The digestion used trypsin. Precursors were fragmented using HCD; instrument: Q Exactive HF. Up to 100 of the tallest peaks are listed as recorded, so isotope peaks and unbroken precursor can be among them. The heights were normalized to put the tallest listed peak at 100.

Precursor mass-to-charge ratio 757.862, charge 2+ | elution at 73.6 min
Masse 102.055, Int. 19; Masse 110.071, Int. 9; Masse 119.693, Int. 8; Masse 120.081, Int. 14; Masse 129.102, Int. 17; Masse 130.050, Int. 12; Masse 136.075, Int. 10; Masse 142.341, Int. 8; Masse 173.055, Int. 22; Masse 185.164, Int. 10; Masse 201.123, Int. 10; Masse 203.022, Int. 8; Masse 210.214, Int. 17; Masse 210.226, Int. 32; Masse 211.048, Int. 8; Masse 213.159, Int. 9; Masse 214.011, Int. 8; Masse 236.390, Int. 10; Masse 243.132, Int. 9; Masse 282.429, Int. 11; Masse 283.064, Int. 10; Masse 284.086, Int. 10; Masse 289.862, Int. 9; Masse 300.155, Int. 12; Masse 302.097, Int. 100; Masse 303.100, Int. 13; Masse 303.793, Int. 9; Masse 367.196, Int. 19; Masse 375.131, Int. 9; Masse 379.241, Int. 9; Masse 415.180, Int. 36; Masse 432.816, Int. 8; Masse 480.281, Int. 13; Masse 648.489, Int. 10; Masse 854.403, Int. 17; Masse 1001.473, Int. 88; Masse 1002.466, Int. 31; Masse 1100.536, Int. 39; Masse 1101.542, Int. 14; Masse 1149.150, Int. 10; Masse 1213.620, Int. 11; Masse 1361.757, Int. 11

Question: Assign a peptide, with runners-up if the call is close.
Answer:
- DGELVFENMLGYK, secure, 99%

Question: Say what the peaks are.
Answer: 102.055 E immonium, 120.081 F immonium, 129.102 y1-H2O, 136.075 Y immonium, 173.055 b2, 185.164 int LV-CO, 213.159 int LV, 243.132 int EL, 284.086 b3-H2O, 300.155 int GEL, 302.097 b3, 303.100 b3 13C, 367.196 y3, 375.131 int ENM, 415.180 b4, 480.281 y4, 854.403 y7, 1001.473 y8, 1100.536 y9, 1101.542 y9 13C, 1213.620 y10

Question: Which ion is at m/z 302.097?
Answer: m/z 302.097 is due to b3, that is, the first 3 residues (DGE), charge 1+.